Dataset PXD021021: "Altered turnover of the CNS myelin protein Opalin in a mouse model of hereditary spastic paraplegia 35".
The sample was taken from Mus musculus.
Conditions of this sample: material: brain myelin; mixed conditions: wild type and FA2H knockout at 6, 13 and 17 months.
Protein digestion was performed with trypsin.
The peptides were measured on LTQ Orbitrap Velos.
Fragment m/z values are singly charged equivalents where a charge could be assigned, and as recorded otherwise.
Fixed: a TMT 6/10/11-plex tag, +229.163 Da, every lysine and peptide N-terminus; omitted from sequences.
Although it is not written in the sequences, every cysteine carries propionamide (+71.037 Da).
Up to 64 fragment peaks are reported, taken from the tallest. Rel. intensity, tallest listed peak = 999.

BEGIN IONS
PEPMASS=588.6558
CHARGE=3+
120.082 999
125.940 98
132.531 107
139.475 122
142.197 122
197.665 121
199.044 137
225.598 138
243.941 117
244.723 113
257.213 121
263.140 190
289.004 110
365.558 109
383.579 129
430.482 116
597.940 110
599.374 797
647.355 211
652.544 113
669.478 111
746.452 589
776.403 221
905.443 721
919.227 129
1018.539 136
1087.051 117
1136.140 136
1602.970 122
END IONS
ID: LAGQFLEELRN(+0.98)PF (good)
Mods: deamidation on N11
Formula: C79[13C]4H127N18[15N]O23
Error: -0.1 ppm
Backbone bonds with an ion: 6 of 12
Species: Mus musculus
Order not shown by the fragments: L1-Q4, L9-N11, P12-F13
Identified fragments: {"263.140": "y2+", "647.355": "y5+", "776.403": "y6+", "905.443": "y7+", "1018.539": "y8+", "599.374": "b4+", "746.452": "b5+", "120.082": "imm. F"}